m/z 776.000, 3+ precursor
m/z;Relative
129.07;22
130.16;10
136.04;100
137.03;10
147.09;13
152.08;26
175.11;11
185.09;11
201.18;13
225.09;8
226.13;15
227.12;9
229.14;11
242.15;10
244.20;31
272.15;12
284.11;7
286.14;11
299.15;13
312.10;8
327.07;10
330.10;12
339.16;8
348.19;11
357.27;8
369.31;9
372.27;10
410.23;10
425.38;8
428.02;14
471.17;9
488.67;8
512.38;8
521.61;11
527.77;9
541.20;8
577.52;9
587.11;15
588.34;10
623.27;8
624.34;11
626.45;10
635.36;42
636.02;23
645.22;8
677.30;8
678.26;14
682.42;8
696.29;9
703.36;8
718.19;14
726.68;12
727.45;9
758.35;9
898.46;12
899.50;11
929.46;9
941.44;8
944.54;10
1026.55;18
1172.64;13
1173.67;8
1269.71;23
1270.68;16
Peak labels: 635.36 [y11^2], 244.20 [y2], 1269.71 [y11], 129.07 [y1-18], 1270.68 [y11 13C], 226.13 [y2-18], 587.11 [y10^2], 1172.64 [y10], 147.09 [y1], 944.54 [y8], 372.27 [y3], 626.45 [b12^2 or y11-18^2], 242.15 [b3-98], 471.17 [b5-98], 1173.67 [y10 13C], 357.27 [b4-98], 541.20 [a5], 703.36 [y6], 941.44 [b9-17], 312.10 [a3], 645.22 [b7-98]
Candidates, best first:
1. GDS[+79.9663]DNSSSQVPPMLQDTDKPK | about even
2. GDSDNS[+79.9663]SSQVPPMLQDTDKPK | less likely
3. GDSDNSS[+79.9663]SQVPPMLQDTDKPK | less likely
4. GDSDNSSS[+79.9663]QVPPMLQDTDKPK | less likely
Protein: Protein LYRIC (Mtdh, Q80WJ7) | Protein positions: 524-544 | Species: Mus musculus | Precursor neutral mass: 2324.978 Da

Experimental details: Source organism: Mus musculus. Instrument for these spectra: Orbitrap Fusion Lumos. The fragment scans are low resolution (about ±0.5 m/z).